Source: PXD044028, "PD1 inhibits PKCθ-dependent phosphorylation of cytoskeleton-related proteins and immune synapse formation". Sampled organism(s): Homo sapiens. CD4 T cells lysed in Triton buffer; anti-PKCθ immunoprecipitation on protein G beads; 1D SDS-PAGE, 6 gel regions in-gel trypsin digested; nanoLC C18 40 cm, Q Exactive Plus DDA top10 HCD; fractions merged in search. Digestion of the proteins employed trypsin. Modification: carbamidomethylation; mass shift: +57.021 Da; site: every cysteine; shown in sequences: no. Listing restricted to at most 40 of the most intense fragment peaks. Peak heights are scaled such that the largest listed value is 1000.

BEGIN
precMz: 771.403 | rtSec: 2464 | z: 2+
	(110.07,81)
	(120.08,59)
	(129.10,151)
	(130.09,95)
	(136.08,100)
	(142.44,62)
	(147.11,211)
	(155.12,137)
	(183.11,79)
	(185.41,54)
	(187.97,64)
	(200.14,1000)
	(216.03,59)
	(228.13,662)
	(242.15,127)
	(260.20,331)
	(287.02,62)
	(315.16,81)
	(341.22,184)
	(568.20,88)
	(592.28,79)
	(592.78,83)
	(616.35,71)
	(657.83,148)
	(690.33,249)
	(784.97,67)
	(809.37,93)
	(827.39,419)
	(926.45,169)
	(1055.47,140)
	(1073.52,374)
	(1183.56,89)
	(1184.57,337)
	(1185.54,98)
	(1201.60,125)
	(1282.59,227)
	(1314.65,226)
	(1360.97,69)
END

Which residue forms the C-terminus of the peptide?
Lysine, K.

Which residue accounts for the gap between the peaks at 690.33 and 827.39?
Gap of 137.06 observed, consistent with residue mass 137.06 for histidine (H).

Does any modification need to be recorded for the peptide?
Modifications to report: none.

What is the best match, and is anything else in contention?
NIIQFVHGEEDLK [very high]

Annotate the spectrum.
200.14 a2, 228.13 b2, 827.39 y7, 1073.52 y9, 1184.57 y10-NH3, 260.20 y2, 690.33 y6, 1282.59 b11, 1314.65 y11, 147.11 y1, 341.22 b3, 926.45 y8, 129.10 y1-H2O, 657.83 y11++, 242.15 int IQ, 1201.60 y10, 130.09 y1-NH3, 809.37 y7-H2O, 1183.56 y10-H2O, 592.78 y10-NH3++, 110.07 imm(H), 592.28 y10-H2O++, 616.35 b5, 120.08 imm(F)